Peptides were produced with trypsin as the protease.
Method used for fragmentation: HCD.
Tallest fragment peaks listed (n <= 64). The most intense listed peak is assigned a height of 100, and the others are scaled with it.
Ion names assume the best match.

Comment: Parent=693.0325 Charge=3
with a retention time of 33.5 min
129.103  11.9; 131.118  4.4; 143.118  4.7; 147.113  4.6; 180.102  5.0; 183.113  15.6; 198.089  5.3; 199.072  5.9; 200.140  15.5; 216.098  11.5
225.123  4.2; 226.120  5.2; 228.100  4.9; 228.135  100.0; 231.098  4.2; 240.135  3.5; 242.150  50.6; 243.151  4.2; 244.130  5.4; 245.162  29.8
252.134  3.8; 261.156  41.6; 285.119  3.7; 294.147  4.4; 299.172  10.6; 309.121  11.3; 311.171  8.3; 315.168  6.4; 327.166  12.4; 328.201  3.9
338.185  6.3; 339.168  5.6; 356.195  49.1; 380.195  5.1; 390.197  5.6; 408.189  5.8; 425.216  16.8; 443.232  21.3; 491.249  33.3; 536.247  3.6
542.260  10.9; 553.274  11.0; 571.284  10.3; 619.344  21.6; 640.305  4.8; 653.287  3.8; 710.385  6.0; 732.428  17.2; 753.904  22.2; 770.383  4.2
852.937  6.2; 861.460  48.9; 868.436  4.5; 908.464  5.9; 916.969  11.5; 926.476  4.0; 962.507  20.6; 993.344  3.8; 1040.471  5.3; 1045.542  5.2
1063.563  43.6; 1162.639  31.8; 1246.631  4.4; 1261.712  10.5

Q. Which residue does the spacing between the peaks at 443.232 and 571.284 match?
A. Observed difference: 128.052. Matching residue: glutamine (Q). Residue mass: 128.059.

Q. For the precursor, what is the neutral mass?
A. In daltons, 2076.076, from (m/z − 1.00728) × 3.

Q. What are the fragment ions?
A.
147.11	y1 +K
261.16	y2 +N
390.20	y3 +E
491.25	y4 +T
619.34	y5 +K
732.43	y6 +I
861.46	y7 +E
962.51	y8 +T
1063.56	y9 +T
1162.64	y10 +V
1261.71	y11 +V
710.39	y13 2+ +GT
753.90	y14 2+ +S
228.14	b3 +GGL
356.20	b4 +Q
443.23	b5 +S
571.28	b6 +Q
129.10	y1-H2O
244.13	y2-NH3
1045.54	y9-H2O
852.94	y16-NH3 2+
916.97	y17-NH3 2+
338.19	b4-H2O
339.17	b4-NH3
425.22	b5-H2O
553.27	b6-H2O
640.31	b7-H2O
200.14	a3
328.20	a4
198.09	int. QS-H2O
216.10	int. QS
231.10	int. TE
242.15	int. LQ
299.17	int. GLQ

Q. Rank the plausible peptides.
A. GGLQSQSGTVVTTEIKTENK
Certainty: very high